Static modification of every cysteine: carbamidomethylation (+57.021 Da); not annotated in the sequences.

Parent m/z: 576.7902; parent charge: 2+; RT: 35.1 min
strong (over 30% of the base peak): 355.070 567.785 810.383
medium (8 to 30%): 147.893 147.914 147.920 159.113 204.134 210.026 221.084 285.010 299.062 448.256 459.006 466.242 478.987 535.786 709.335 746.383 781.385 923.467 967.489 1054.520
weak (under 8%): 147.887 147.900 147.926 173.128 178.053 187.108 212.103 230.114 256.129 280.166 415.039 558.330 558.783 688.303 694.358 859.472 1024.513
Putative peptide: QTITNM[+15.9949]PFGK
ID confidence: 0.99
Mods: oxidation on M6 | Mass error: +1.2 ppm | Intensity explained: 36% | Bonds covered: 6 of 9 | Species: Dehalococcoides mccartyi | Precursor neutral mass: 1151.566 Da
Fragment assignments: 567.79 p-H2O++, 810.38 y7, 448.26 y4, 923.47 y8, 709.34 y6, 746.38 y7-CH4SO, 204.13 y2, 859.47 y8-CH4SO, 212.10 b2-H2O, 688.30 b6-NH3, 187.11 y2-NH3, 230.11 b2, 1024.51 y9

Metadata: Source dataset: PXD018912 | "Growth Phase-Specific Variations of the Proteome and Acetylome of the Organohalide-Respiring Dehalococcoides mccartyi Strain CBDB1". Origin (species): Dehalococcoides mccartyi CBDB1. Urea lysis with freeze/thaw and sonication, DTT/IAA, trypsin digestion, C18 desalting; acetyl-lysine peptides enriched with PTMScan antibody beads; nanoLC C18 100 min gradient, Orbitrap Fusion or Q Exactive HF, HCD data-dependent acquisition. The sample: strain: CBDB1; material: cells; medium: carbonate-buffered synthetic medium with acetate, hydrogen and 1,2,3-trichlorobenzene. The protease used was trypsin.